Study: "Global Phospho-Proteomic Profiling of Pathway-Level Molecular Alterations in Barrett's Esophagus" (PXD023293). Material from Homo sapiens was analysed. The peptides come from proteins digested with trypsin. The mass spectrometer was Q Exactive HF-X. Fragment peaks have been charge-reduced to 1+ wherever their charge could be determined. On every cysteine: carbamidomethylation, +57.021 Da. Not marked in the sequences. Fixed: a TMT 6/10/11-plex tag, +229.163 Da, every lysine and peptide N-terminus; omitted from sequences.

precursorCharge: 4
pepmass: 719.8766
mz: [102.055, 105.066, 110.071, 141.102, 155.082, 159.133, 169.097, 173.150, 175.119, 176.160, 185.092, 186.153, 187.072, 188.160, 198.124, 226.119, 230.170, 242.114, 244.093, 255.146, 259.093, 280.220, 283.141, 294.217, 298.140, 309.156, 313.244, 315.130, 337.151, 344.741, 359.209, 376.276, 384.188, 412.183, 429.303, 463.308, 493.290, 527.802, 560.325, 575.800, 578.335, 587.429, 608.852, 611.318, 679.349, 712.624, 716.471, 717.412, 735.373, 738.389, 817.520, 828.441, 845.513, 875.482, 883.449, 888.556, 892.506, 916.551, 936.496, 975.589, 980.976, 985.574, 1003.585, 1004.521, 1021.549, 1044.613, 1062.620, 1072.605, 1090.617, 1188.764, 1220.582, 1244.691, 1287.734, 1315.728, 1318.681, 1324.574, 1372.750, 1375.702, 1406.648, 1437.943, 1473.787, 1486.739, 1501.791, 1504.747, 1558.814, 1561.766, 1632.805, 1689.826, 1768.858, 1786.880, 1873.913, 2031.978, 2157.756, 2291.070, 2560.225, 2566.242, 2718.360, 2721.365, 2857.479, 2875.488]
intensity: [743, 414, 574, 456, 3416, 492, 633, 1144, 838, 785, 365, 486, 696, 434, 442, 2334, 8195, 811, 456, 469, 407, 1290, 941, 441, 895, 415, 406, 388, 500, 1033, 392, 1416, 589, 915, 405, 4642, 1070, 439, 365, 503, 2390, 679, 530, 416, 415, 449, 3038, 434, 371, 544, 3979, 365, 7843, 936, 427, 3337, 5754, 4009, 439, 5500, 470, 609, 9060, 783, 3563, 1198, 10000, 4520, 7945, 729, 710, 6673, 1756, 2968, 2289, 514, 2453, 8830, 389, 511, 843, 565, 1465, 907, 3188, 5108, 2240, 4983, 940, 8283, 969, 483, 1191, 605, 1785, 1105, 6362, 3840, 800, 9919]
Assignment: KEEASSPGAGEGPAEEGTRDSK, probability 0.99
Elemental formula: C111[13C]12H201N30[15N]3O45 | Backbone bonds with an ion: 19 of 21 | Source protein: Protein FAM83H (FAM83H, Q6ZRV2)
Assigned peaks: 1062.620 -> a6; 1003.585 -> b5; 1375.702 -> y11; 1786.880 -> y16; 230.170 -> tag ion; 1090.617 -> b6; 845.513 -> b3; 1244.691 -> b8; 892.506 -> y6; 975.589 -> a5; 1561.766 -> y13; 1689.826 -> y15; 463.308 -> y2; 1072.605 -> b6-H2O; 916.551 -> b4; 817.520 -> a3; 1021.549 -> y7; 155.082 -> internal PG; 888.556 -> a4; 1558.814 -> b12; 716.471 -> b2; 1315.728 -> b9; 1372.750 -> b10; 578.335 -> y3; 226.119 -> internal PGA; 1318.681 -> y10; 1632.805 -> y14; 1287.734 -> a9; 1501.791 -> b11; 376.276 -> y1; 493.290 -> b5-H2O++; 1873.913 -> y17; 283.141 -> internal PGAG; 1768.858 -> y16-H2O; 875.482 -> y6-NH3; 412.183 -> internal PGAGE; 1504.747 -> y12; 298.140 -> internal PAE; 1473.787 -> a11; 242.114 -> internal SPG; 1004.521 -> y7-NH3; 102.055 -> Imm-E; 187.072 -> internal GE; 587.429 -> b1; 169.097 -> internal PA; 985.574 -> b5-H2O; 1486.739 -> y12-H2O; 575.800 -> y8++; 2031.978 -> y19; 980.976 -> y18++; 244.093 -> internal GEG; 141.102 -> internal PA-CO; 294.217 -> b1++; 717.412 -> y4-NH3; 611.318 -> y9++; 679.349 -> y11-H2O++; 259.093 -> internal EE; 359.209 -> y4-NH3++; 315.130 -> internal GAGE; 828.441 -> b13++; 560.325 -> y3-H2O; 185.092 -> internal SP